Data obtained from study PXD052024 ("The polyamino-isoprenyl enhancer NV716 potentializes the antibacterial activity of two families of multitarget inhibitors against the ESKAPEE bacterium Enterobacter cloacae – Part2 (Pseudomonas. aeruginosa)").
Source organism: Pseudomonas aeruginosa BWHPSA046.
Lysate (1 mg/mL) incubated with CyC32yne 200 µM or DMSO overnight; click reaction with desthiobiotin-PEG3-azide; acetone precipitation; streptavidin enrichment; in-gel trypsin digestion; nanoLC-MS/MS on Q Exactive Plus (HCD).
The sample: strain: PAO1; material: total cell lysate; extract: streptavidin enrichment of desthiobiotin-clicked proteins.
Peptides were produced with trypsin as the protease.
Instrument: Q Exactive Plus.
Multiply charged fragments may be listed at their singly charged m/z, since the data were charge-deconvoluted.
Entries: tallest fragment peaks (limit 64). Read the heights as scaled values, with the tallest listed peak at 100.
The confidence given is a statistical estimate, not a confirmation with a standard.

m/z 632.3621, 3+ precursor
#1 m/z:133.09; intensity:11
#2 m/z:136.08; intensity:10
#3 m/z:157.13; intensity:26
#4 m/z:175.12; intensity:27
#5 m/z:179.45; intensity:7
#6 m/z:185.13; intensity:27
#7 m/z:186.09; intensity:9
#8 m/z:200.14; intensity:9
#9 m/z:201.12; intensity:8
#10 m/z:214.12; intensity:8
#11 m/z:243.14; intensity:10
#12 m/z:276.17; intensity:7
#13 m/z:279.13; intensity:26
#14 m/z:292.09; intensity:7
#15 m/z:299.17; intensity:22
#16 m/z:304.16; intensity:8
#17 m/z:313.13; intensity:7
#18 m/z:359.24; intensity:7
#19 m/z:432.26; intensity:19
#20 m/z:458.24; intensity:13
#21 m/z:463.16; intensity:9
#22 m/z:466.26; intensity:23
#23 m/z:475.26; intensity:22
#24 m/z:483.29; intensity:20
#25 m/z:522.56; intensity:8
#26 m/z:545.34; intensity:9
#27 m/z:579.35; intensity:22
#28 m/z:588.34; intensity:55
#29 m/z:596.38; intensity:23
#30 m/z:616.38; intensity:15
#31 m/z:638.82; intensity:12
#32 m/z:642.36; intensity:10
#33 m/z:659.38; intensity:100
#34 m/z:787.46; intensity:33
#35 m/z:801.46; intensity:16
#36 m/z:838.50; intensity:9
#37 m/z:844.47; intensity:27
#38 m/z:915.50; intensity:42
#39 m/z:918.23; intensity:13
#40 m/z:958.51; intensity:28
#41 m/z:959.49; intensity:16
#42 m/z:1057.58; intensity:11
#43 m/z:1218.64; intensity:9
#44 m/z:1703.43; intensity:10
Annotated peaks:
175.12 → y1
304.16 → y2
475.26 → y3
588.34 → y4
659.38 → y5
844.47 → y7
958.51 → y8
1057.58 → y9
185.13 → b2
483.29 → b5
596.38 → b6
838.50 → b8
458.24 → y3-17
642.36 → y5-17
466.26 → b5-17
579.35 → b6-17
157.13 → a2
186.09 → int. AN
214.12 → int. VN
243.14 → int. LE
299.17 → int. IAN
Peptide: LAIANLLEVNGQALK(+43.01)ER
Reliability: highly likely, 90%
Alternative assignments: -
Elemental formula: C82H143N25O26 | Monoisotopic mass: 1894.0636 Da | Error: +0.5 ppm | Cleavages seen: 11 of 16